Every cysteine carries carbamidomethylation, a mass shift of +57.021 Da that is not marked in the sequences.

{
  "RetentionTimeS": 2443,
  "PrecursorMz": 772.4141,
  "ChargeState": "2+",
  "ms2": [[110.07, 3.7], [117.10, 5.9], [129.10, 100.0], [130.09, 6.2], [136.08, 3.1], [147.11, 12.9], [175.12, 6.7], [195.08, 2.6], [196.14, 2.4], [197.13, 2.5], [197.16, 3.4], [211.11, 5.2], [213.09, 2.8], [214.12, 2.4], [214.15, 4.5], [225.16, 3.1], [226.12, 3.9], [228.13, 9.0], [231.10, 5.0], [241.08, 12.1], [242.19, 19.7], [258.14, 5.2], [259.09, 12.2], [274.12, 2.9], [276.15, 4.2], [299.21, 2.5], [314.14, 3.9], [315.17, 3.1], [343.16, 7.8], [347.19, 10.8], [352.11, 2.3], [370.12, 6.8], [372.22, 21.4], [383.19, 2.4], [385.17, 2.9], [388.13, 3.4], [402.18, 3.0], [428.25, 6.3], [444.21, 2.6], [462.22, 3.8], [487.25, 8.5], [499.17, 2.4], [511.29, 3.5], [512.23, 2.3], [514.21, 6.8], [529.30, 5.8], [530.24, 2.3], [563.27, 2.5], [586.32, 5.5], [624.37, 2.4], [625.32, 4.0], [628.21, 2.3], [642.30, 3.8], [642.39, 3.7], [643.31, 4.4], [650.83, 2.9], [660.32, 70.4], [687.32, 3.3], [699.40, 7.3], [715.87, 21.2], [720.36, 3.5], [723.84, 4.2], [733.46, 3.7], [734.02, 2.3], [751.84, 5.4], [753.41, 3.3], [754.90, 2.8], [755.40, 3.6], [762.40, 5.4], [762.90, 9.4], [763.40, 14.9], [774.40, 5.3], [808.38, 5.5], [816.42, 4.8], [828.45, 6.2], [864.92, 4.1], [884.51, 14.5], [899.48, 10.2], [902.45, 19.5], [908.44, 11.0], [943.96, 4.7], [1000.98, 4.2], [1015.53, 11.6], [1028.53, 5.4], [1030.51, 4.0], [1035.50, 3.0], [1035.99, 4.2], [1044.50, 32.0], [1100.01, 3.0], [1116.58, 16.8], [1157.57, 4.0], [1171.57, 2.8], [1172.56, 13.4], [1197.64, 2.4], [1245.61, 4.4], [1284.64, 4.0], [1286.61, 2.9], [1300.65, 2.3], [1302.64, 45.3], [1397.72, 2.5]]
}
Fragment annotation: y1 +K 147.11, y2 +E 276.15, y3 +A 347.19, y4 +D 462.22, y5 +T 563.27, y6 +P 660.32, y8 +EI 902.45, y9 +I 1015.53, y10 +T 1116.58, y11 +E 1245.61, y12 +G 1302.64, y13²⁺ +K 715.87, b2 +LK 242.19, b3 +G 299.21, b4 +E 428.25, b5 +T 529.30, b6 +I 642.39, b8 +EI 884.51, b11 +PTD 1197.64, b13 +AE 1397.72, y1-H2O 129.10, y1-NH3 130.09, y2-H2O 258.14, y4-H2O 444.21, y6-H2O 642.30, y7-H2O 755.40, y12-H2O 1284.64, y12-NH3²⁺ 643.31, b2-NH3 225.16, b5-H2O 511.29, b6-H2O 624.37, b7-H2O 753.41, p-H2O²⁺ 763.40, int(ET-H2O) 213.09, int(ET) 231.10, int(PTD) 314.14, int(KGE) 315.17, int(PTDA) 385.17, int(PTDAE) 514.21
Peptide call: LKGETIEIPTDAEK
Reliability: 0.99
Chemical formula: C67H114N16O25; Share of listed intensity explained: 58%; Bonds covered: 12 of 13; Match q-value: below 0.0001

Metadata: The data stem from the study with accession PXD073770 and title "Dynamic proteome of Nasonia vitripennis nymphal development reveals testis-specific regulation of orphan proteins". The origin of the sample is Nasonia vitripennis. Digest: trypsin. The mass spectrometer used for acquisition was Q Exactive HF.